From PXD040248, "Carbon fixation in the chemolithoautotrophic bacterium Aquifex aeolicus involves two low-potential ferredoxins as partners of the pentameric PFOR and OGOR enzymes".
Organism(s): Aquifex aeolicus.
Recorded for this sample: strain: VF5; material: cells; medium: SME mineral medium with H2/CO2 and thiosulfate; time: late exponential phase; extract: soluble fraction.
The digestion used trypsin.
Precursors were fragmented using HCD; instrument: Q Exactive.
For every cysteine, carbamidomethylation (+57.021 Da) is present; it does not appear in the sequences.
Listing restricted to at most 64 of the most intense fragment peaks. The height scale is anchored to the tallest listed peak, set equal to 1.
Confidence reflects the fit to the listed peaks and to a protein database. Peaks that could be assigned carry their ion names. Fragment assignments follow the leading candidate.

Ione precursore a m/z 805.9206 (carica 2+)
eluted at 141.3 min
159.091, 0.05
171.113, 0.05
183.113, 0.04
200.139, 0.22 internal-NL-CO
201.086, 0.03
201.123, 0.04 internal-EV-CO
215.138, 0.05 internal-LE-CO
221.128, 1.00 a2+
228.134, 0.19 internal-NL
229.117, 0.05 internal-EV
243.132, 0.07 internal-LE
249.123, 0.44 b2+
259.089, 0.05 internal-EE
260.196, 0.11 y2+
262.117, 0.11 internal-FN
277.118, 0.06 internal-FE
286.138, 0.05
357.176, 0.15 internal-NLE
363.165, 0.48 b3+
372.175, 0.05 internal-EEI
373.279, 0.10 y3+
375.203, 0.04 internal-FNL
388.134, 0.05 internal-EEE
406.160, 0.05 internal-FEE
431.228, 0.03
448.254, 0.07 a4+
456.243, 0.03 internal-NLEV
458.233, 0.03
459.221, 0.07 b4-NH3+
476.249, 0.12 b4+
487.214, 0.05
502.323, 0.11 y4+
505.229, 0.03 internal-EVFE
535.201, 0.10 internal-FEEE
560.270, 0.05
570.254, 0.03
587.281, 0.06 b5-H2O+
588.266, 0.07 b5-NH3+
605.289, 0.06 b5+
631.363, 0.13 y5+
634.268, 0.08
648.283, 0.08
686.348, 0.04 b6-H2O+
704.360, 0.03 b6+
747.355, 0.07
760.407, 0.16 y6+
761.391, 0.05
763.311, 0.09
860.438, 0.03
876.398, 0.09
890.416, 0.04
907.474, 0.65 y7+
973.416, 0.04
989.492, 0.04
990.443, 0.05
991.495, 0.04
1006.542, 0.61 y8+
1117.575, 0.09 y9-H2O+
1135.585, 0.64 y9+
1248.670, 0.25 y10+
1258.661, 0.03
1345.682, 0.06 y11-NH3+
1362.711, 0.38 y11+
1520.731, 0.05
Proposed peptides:
- TFNLEVFEEEILK [99%]
Calculated monoisotopic mass: 1609.8239 Da | Precursor mass error: +1.7 ppm | Intensity explained: 86% | Bond coverage: 10 of 12 | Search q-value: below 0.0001 | Observed mass: 1609.827 Da | Residues whose order the peaks leave open: T1-F2, L12-K13